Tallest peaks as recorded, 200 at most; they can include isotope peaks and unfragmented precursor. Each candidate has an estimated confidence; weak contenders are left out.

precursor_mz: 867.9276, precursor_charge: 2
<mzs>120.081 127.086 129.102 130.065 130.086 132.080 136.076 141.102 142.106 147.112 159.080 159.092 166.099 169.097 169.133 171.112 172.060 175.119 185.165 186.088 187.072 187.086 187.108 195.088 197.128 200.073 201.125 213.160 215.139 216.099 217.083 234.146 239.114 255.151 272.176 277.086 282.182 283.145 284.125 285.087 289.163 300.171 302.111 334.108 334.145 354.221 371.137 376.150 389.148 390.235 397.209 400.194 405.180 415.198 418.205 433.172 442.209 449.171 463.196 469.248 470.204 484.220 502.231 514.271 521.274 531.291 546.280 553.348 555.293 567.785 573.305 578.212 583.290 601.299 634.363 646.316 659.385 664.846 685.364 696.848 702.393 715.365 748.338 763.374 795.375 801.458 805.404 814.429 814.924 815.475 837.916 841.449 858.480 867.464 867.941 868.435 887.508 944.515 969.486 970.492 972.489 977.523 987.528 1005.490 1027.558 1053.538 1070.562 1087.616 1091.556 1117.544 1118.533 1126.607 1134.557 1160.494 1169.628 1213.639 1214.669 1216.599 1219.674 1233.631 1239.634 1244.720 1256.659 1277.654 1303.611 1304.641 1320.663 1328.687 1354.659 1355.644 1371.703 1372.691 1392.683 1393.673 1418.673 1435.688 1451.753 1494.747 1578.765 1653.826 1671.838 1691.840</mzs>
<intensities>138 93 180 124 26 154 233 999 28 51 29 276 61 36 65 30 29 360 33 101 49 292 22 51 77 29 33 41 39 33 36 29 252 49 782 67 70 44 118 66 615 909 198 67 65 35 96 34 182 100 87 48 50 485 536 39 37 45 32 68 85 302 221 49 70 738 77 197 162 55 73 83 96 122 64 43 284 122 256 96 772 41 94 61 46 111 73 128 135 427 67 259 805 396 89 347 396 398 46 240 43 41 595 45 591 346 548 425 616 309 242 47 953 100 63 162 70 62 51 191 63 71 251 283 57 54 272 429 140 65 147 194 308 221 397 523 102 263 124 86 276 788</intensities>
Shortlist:
* LWDSVM(+15.99)EGVK(+43.01)LENR 90%
Modifications: oxidation on M6 and carbamylation on K10
Monoisotopic mass: 1733.8407 Da
Bond coverage: 12 of 13
Order not fixed by the main ion series: L1-W2
Fragment matches: Imm-W 159.092; int(SV-H2O) 169.097; y1 175.119; int(EG) 187.072; int(SV) 187.108; a2 272.176; int(M(+15.99)E) 277.086; y2 289.163; b2 300.171; int(M(+15.99)EG) 334.108; int(SVM(+15.99)) 334.145; int(WDS-H2O) 371.137; int(WDS) 389.148; y3-H2O 400.194; b3 415.198; y3 418.205; int(DSVM(+15.99)) 449.171; b4-H2O 484.220; b4 502.231; y4 531.291; y9++ 567.785; a5 573.305; b5-H2O 583.290; b5 601.299; y5-NH3 685.364; y5 702.393; b6 748.338; y6 801.458; y7-NH3 841.449; y7 858.480; y8-NH3 970.492; y8 987.528; y9-CH4SO 1070.562; y9-NH3 1117.544; y9 1134.557; y10-CH4SO 1169.628; y10-NH3 1216.599; y10 1233.631; y11-CH4SO 1256.659; y11 1320.663; y12-NH3 1418.673; y12 1435.688

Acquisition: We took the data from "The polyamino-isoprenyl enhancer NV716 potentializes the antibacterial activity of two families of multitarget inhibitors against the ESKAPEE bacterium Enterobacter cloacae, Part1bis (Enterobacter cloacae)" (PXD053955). The sample is from Enterobacter cloacae. Sample conditions: strain: ATCC 23355; material: cell lysate; extract: streptavidin enrichment of click-labelled proteins. Proteins were proteolysed with trypsin. Instrument: Q Exactive Plus. These are deconvoluted peaks, so an ion of higher charge, the precursor included, can appear at its 1+ m/z.